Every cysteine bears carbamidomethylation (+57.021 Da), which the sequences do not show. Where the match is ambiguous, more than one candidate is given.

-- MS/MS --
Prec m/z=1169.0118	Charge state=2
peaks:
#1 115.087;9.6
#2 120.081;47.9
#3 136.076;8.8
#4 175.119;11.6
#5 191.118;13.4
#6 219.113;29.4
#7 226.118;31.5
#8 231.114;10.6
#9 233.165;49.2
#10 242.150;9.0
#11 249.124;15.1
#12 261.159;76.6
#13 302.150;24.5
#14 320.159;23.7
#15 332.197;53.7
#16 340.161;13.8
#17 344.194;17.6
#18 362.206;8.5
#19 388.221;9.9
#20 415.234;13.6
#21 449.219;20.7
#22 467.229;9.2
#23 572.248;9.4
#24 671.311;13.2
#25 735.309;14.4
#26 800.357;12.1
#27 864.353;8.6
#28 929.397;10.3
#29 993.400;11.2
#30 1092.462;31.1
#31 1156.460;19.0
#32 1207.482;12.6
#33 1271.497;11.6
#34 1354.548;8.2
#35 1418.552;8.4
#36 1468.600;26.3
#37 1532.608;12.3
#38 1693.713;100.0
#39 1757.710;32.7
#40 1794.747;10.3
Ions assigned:
175.119 y1
572.248 y4
735.309 y5
864.353 y6
993.400 y7
1156.460 y8
1271.497 y9
1418.552 y10
1532.608 y11
1757.710 y13
261.159 b2
332.197 b3
671.311 y5-CH4SO
800.357 y6-CH4SO
929.397 y7-CH4SO
1092.462 y8-CH4SO
1207.482 y9-CH4SO
1354.548 y10-CH4SO
1468.600 y11-CH4SO
1693.713 y13-CH4SO
233.165 a2
191.118 internal FA-CO
219.113 internal FA
226.118 internal PQ
231.114 internal FT-H2O
249.124 internal FT
302.150 internal AFT-H2O
320.159 internal AFT
340.161 internal PQN
467.229 internal FAFT
120.081 immonium F
136.076 immonium Y
Ranking:
#1 IFAFTPQNFDYEEYYM(+15.99)SR (prob. 99%)
Modified residues: oxidation on M16; Mass error: -0.2 ppm; Matched intensity: 88%; Residues whose order the peaks leave open: I1-F2, F4-T5, P6-Q7, Y15-S17

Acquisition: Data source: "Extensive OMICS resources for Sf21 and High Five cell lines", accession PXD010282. Species in the dataset: Spodoptera frugiperda and Trichoplusia ni. Conditions of this sample: strain: Sf21; material: cells; extract: tryptic peptides, high pH reversed-phase prefractionated; method: MaxQuant Andromeda peak list, HCD FTMS. Digest: trypsin. Note that fragments of known charge are reported as if singly charged.